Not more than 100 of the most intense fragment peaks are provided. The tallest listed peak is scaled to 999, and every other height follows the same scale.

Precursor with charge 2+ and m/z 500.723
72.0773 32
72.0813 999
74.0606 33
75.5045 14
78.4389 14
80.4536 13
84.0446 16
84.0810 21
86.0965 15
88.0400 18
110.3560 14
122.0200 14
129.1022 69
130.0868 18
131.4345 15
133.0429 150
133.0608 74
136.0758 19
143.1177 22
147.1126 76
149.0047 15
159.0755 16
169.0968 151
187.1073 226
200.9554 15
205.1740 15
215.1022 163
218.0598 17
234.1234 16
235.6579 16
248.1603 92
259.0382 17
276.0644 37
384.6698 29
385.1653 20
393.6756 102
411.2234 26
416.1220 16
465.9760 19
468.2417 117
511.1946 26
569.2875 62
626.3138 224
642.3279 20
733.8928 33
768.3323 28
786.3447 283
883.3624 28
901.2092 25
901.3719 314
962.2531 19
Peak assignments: 72.0813 [imm V] | 74.0606 [imm T] | 84.0810 [imm K-NH3] | 88.0400 [imm D] | 129.1022 [y1-H2O] | 130.0868 [y1-NH3] | 133.0429 [imm C(cam)] | 136.0758 [imm Y] | 147.1126 [y1] | 159.0755 [int(GT)] | 187.1073 [a2] | 215.1022 [b2] | 218.0598 [int(C[+57.0215]G)] | 248.1603 [y2] | 276.0644 [int(DC[+57.0215])] | 384.6698 [y7-H2O++] | 385.1653 [y7-NH3++] | 393.6756 [y7++] | 411.2234 [y3] | 468.2417 [y4] | 569.2875 [y5] | 626.3138 [y6] | 768.3323 [y7-H2O] | 786.3447 [y7] | 883.3624 [y8-H2O] | 901.3719 [y8]
Proposed sequence: VDC[+57.0215]GTGYTK
Probability correct: 99%
Modified residues: carbamidomethylation on C3 | Theoretical neutral mass: 999.4331 Da | Share of listed intensity explained: 83% | Stretches of unproven order: none

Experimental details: Organism(s): Homo sapiens. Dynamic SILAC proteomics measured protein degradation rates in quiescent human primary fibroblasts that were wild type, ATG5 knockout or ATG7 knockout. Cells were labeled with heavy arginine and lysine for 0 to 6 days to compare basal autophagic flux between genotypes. Sample conditions: strain: HCA2-hTert; material: primary fibroblasts; genotype: wild type; treatment: heavy SILAC labeling (13C6 Arg, 13C6 Lys); time: 4 days of labeling; medium: SILAC MEM with 15% dialyzed FBS; setting: confluent quiescent culture; fraction: 2. The fragmentation method was HCD.